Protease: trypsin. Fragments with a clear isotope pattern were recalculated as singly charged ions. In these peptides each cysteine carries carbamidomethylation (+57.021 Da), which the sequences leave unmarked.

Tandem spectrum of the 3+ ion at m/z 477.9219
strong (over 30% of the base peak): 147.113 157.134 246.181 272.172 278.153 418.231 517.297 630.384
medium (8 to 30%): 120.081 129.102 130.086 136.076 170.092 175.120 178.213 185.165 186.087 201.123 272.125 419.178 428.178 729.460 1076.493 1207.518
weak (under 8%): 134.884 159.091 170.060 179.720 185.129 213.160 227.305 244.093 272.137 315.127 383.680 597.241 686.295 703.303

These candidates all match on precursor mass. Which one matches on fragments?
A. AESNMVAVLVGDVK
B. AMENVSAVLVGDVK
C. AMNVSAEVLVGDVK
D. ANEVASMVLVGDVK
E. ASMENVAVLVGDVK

D - ANEVASMVLVGDVK. Matching b and y ions: 7 for A, 7 for B, 7 for C, 9 for D and 7 for E.

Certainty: high
Ion assignments: {"y1+": 147.113, "y2+": 246.181, "y4+": 418.231, "y5+": 517.297, "y6+": 630.384, "y7+": 729.460, "b2+": 186.087, "b3+": 315.127, "b7+": 703.303, "y1-H2O+": 129.102, "y1-NH3+": 130.086, "int(VL-CO)": 185.165, "int(VL)": 213.160, "int(NE)": 244.093, "int(VGD)": 272.125}